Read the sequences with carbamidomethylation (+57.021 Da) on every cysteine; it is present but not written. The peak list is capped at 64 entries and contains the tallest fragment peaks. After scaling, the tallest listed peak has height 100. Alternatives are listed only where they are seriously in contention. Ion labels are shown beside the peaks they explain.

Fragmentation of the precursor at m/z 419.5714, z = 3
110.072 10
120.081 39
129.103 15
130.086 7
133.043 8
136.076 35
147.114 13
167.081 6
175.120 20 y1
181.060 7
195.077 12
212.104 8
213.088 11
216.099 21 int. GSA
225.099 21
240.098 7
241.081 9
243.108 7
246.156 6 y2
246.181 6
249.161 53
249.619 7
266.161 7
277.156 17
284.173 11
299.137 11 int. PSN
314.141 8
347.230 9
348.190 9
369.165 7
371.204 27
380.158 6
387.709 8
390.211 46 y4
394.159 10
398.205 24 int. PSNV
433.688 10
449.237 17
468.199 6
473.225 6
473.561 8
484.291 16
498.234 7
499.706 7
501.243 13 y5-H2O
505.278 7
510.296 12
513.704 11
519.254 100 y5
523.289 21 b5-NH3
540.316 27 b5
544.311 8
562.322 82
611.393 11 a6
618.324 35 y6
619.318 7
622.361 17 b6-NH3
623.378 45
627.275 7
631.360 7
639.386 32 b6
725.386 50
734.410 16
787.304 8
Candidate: KLPSNVVEGSAR
Estimated probability: 0.99
Other contenders: n/a
Modifications: none
Calculated monoisotopic mass: 1255.6884 Da
Intensity explained: 34%
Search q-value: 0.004
Precursor neutral mass: 1255.692 Da
Termini: one end was not made by the enzyme
Order taken from the database: K1-N5, G9-S10

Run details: Protein digestion was performed with trypsin. The spectra come from Orbitrap Fusion Lumos, and fragmentation was by HCD.